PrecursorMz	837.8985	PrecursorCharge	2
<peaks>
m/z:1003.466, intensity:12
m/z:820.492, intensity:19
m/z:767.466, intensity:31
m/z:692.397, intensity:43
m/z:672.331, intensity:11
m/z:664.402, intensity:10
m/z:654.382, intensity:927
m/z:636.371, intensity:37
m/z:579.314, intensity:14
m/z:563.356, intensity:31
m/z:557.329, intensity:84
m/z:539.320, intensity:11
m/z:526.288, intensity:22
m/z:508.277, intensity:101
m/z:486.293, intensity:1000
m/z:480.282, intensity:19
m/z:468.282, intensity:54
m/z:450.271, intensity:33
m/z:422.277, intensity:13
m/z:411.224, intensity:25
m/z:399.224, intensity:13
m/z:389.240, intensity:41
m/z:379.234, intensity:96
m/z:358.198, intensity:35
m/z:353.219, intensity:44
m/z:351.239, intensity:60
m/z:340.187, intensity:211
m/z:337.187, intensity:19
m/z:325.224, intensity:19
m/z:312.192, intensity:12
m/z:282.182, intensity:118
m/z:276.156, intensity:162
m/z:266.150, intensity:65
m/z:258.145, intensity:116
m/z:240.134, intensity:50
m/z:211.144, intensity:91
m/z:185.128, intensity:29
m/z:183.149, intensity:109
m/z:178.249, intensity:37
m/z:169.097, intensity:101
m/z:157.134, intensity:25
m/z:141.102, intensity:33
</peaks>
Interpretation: SLRAEDTAVYYC(+57.02)AR
Probability: 0.50
Lower-ranked matches: something else (confidence 0.50)
Peaks accounted for:
- 672.33: b6+
- 1003.47: y8+

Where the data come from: The sample comes from Homo sapiens. Experimental condition: material: blood plasma IgG; clinical group: healthy control. Peptides were generated by digestion with trypsin. Note that the data were acquired on Orbitrap Fusion Lumos with HCD fragmentation.